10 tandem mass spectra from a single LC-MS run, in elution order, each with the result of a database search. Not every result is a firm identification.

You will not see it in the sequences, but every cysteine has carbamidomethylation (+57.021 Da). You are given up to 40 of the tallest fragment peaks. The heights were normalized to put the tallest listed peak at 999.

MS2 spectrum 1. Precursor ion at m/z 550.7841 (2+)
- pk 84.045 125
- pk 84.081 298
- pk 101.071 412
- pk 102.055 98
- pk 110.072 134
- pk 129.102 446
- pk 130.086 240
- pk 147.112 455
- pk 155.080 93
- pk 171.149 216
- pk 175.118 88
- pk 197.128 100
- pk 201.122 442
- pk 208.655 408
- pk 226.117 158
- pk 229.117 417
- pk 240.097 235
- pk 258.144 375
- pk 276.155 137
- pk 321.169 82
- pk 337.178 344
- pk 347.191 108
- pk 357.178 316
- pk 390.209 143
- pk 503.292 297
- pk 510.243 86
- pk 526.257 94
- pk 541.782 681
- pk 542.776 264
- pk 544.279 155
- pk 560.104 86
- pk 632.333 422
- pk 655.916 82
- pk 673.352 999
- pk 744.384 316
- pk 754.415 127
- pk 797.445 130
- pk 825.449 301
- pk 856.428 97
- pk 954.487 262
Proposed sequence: VEQAPGAATEK
Confidence: high, 85%
Formula: C46H77N13O18
Precursor mass error: +2.4 ppm
Cleavages seen: 5 of 10
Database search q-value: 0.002
From protein: ATP-dependent helicase DinG (RAM_39680, A0A9R0P4Y1)
Precursor neutral mass: 1099.554 Da
Fragment ions: 147.11 -> y1; 276.16 -> y2; 673.35 -> y7; 337.18 -> y7 2+; 744.38 -> y8; 229.12 -> b2; 357.18 -> b3; 129.10 -> y1-H2O; 130.09 -> y1-NH3; 258.14 -> y2-H2O; 201.12 -> a2; 541.78 -> precursor-H2O 2+; 155.08 -> int. PG; 226.12 -> int. APG; 84.05 -> E-H2O immonium; 84.08 -> K-NH3 immonium; 101.07 -> Q immonium; 102.06 -> E immonium

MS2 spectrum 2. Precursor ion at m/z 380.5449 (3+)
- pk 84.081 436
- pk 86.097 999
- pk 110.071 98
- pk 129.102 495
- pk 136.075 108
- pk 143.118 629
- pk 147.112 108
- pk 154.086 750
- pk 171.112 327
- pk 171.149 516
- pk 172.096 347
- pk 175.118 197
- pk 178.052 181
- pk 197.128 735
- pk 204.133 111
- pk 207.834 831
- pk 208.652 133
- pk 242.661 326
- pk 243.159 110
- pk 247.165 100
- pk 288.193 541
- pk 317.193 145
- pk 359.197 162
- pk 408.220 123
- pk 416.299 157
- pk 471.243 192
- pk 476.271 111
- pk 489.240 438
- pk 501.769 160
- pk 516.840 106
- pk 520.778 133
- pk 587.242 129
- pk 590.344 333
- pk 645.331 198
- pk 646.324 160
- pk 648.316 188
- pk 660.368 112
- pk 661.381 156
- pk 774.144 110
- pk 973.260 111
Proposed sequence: none found
Precursor neutral mass: 1138.613 Da

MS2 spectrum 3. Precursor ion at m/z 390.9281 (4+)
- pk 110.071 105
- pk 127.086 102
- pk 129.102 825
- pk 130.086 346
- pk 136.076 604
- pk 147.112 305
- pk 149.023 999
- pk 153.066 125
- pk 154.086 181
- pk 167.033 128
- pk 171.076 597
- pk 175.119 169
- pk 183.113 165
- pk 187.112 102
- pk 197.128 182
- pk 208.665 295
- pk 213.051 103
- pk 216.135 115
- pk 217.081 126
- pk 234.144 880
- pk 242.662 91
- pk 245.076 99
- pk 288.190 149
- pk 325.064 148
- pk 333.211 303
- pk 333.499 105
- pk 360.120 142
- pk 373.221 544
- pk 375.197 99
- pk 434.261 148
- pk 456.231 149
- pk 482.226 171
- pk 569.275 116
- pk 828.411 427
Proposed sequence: none found
Precursor neutral mass: 1559.683 Da

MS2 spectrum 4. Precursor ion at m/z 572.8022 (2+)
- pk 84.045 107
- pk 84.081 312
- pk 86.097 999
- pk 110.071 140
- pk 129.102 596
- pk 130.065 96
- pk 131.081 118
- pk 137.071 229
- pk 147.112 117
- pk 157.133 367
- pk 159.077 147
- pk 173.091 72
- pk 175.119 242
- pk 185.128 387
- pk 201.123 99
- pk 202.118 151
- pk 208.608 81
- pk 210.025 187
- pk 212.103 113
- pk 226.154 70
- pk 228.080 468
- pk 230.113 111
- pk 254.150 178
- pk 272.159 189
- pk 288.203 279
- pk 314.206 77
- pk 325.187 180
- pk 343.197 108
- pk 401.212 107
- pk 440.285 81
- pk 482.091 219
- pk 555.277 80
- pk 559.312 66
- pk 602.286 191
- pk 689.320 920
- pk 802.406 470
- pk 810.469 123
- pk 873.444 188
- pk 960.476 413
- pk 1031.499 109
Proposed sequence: IAGTHNYGRR
Confidence: low, 60%
Precursor neutral mass: 1143.590 Da
Fragment ions: 175.12 -> y1; 802.41 -> y6; 960.48 -> y8; 185.13 -> b2; 343.20 -> b4; 325.19 -> b4-H2O; 157.13 -> a2; 212.10 -> int. AGT-H2O; 230.11 -> int. AGT; 86.10 -> L/I immonium; 110.07 -> H immonium

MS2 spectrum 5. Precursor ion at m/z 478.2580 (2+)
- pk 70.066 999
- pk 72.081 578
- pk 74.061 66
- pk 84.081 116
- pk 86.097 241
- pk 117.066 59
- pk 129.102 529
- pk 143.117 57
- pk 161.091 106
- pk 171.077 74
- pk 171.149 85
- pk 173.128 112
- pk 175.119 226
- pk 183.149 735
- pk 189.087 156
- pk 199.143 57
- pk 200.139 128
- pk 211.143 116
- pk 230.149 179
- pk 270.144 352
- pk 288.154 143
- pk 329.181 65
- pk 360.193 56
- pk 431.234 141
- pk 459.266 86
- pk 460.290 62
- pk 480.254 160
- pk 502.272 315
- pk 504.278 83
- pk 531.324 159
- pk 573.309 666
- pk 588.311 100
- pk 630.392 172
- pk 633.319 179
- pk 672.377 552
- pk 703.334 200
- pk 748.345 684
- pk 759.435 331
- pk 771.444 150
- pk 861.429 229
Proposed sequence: no peptide assigned
Precursor neutral mass: 954.501 Da

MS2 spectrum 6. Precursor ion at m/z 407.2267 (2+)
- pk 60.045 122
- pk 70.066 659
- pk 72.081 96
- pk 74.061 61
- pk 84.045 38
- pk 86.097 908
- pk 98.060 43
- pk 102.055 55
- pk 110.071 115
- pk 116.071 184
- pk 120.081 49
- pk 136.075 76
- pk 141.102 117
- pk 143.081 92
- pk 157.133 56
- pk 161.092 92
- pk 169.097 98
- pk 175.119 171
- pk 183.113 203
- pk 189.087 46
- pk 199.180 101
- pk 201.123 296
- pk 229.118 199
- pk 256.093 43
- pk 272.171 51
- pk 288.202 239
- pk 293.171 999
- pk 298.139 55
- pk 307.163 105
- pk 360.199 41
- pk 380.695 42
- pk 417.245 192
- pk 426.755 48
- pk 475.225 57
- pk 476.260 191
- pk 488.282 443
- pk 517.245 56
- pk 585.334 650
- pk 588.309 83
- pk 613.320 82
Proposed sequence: LDPAELR
Confidence: high, 85%
Formula: C35H60N10O12
Precursor mass error: -0.5 ppm
Cleavages seen: 5 of 6
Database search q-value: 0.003
From protein: Membrane spanning protein (RAM_02195, A0A9R0NQV5)
Precursor neutral mass: 812.439 Da
Fragment ions: 175.12 -> y1; 288.20 -> y2; 417.25 -> y3; 488.28 -> y4; 585.33 -> y5; 293.17 -> y5 2+; 229.12 -> b2; 201.12 -> a2; 141.10 -> int. PA-CO; 169.10 -> int. PA; 298.14 -> int. PAE; 70.07 -> P immonium; 84.05 -> E-H2O immonium; 86.10 -> L/I immonium; 102.06 -> E immonium

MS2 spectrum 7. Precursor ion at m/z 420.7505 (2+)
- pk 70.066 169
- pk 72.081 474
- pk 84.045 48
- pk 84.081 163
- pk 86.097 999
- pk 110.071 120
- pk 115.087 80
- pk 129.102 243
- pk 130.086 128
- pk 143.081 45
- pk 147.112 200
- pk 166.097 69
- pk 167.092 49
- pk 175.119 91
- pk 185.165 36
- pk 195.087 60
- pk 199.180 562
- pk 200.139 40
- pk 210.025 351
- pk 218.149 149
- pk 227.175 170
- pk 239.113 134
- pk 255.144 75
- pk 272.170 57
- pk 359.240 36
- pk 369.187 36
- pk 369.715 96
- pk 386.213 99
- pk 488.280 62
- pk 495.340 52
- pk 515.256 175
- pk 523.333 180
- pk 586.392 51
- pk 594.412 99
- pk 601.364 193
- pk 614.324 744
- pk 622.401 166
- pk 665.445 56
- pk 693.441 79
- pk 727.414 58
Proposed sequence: LIVENPR
Confidence: high, 95%
Formula: C37H65N11O11
Precursor mass error: -0.1 ppm
Cleavages seen: 6 of 6
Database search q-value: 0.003
From protein: Ornithine cyclodeaminase (RAM_31940, A0A9R0UBI8)
Precursor neutral mass: 839.486 Da
Fragment ions: 175.12 -> y1; 272.17 -> y2; 386.21 -> y3; 515.26 -> y4; 614.32 -> y5; 727.41 -> y6; 227.18 -> b2; 255.14 -> y2-NH3; 369.19 -> y3-NH3; 199.18 -> a2; 70.07 -> P immonium; 72.08 -> V immonium; 84.05 -> E-H2O immonium; 86.10 -> L/I immonium

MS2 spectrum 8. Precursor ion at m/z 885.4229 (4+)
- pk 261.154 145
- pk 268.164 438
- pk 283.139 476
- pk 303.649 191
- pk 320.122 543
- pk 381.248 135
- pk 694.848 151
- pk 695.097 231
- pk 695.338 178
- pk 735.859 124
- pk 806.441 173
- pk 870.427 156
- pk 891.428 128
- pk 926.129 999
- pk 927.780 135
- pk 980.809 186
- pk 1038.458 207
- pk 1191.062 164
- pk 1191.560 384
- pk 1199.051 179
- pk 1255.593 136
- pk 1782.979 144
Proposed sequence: no reliable match
Precursor neutral mass: 3537.662 Da

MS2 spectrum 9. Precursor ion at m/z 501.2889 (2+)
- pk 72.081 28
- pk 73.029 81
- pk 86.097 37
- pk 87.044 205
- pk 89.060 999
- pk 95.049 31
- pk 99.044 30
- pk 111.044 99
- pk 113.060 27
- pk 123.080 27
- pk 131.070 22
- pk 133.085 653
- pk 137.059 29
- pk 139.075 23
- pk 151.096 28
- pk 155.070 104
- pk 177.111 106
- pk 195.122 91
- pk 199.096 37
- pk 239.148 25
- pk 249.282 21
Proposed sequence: unassigned
Precursor neutral mass: 1000.563 Da

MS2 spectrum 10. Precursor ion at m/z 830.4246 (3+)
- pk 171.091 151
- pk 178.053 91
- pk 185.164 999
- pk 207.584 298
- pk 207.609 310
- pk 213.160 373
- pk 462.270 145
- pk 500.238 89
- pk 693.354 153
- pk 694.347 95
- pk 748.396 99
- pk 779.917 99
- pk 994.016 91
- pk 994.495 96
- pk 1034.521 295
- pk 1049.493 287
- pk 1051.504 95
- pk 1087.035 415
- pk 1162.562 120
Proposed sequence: unidentified
Precursor neutral mass: 2488.252 Da

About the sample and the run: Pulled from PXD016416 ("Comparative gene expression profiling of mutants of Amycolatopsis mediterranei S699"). The analysed material came from Amycolatopsis mediterranei S699. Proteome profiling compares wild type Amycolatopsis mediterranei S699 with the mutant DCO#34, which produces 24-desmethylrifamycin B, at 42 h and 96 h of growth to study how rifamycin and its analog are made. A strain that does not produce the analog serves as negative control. Sample details: material: cells. enzyme=trypsin. Recorded on Q Exactive.